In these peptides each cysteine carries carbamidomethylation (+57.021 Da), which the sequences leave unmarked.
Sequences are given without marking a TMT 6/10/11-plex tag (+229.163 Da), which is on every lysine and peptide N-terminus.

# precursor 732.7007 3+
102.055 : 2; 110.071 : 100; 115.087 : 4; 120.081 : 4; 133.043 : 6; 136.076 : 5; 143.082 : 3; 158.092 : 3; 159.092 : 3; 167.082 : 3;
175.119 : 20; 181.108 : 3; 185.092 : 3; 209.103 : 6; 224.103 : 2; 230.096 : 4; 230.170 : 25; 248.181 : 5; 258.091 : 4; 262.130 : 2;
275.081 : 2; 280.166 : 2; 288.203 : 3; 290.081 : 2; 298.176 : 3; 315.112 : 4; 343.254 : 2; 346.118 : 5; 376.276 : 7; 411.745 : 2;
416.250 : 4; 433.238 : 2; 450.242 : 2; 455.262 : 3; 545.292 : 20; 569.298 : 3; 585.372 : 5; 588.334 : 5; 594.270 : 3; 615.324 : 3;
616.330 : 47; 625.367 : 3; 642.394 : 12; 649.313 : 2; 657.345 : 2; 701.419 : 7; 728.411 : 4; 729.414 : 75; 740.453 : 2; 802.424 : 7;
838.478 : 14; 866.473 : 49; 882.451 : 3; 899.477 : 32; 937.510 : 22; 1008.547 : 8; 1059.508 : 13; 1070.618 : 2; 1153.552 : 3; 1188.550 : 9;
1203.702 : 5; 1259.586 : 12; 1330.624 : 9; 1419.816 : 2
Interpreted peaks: {"y1": 175.119, "y2": 288.203, "y5": 585.372, "y6": 642.394, "y7": 802.424, "y8": 899.477, "y8^2+": 450.242, "y9": 1059.508, "y10": 1188.550, "y11": 1259.586, "y12": 1330.624, "b1": 416.250, "b2": 545.292, "b3": 616.330, "b4": 729.414, "b5": 866.473, "b6": 937.510, "b7": 1008.547, "b8^2+": 569.298, "b9^2+": 649.313, "y1-17": 158.092, "y6-17": 625.367, "y8-17": 882.451, "a3": 588.334, "a4": 701.419, "a5": 838.478, "internal AA-28": 115.087, "internal AA": 143.082, "internal PS-18": 167.082, "internal HA-28": 181.108, "internal PS": 185.092, "internal HA": 209.103, "internal CP-28": 230.096, "internal CP": 258.091, "internal PSL-18": 280.166, "internal EC": 290.081, "internal PSL": 298.176, "internal PCG": 315.112, "imm E": 102.055, "imm H": 110.071, "imm C(cam)": 133.043, "imm W": 159.092, "cleaved tag": 230.170}
Possible peptides:
#1 WEALHAAECPCGPSLIR (confident, 99%)
PTMs: only the fixed ones
Calculated mass: 2195.0819 Da
Precursor error: -0.7 ppm
Matched intensity: 89%
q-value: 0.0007
Protein: Holocytochrome c-type synthase (HCCS, P53701)
Taxon: Homo sapiens
Stretches of unproven order: P13-L15

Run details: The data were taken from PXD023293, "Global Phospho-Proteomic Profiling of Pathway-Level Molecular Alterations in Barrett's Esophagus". The biological material was derived from Homo sapiens. Experimental condition: material: esophageal biopsy; multiplexed: Barrett's esophagus, paired adjacent normal and non-Barrett's control biopsies. Protease: trypsin. Data were collected on Q Exactive HF-X. The peak lists were processed by MaxQuant, which moves fragments of known charge to their 1+ m/z.